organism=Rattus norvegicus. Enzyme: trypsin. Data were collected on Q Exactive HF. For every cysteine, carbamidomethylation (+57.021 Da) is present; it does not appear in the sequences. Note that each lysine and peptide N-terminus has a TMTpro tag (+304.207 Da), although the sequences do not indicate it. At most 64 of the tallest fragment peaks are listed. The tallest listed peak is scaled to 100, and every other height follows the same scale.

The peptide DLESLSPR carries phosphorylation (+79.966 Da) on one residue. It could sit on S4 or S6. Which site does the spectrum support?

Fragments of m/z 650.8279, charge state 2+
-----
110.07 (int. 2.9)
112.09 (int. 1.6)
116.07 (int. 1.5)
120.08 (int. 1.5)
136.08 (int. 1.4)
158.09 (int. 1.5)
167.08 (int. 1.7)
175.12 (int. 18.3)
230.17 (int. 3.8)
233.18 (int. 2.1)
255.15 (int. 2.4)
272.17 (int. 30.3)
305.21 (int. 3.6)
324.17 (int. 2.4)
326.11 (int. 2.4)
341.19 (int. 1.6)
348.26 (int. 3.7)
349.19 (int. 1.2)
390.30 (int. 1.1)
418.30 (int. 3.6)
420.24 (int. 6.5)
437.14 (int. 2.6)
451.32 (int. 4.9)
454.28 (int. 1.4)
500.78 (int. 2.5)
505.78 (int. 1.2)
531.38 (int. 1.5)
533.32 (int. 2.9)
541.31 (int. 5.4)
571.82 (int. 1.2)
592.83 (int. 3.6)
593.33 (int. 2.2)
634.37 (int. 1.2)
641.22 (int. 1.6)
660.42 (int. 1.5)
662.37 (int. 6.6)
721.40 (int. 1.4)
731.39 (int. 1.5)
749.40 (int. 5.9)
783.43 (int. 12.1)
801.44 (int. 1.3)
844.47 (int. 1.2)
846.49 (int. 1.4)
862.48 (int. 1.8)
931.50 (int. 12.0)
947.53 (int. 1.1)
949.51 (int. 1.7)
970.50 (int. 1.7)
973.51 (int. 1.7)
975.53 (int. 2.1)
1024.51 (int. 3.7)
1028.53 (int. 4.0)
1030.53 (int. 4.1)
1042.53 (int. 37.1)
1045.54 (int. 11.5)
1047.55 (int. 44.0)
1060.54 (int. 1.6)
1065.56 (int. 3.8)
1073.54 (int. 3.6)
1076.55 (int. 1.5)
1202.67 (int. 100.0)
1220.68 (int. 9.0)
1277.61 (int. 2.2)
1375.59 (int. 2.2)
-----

The evidence from b4 at 749.40 and b5 at 862.48 fits S6 and not S4. With the modification at S6, the peptide reads DLESLS[+79.9663]PR.

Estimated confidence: confident, 99%
Ions assigned: 175.12 is y1, 272.17 is y2, 420.24 is b1, 533.32 is b2, 662.37 is b3, 749.40 is b4, 862.48 is b5, 158.09 is y1-17, 255.15 is y2-17, 341.19 is y3-98, 454.28 is y4-98, 541.31 is y5-98, 783.43 is y7-98, 731.39 is b4-18, 844.47 is b5-18, 931.50 is b6-98, 634.37 is a3, 721.40 is a4, 112.09 is immonium R-17, 305.21 is tag ion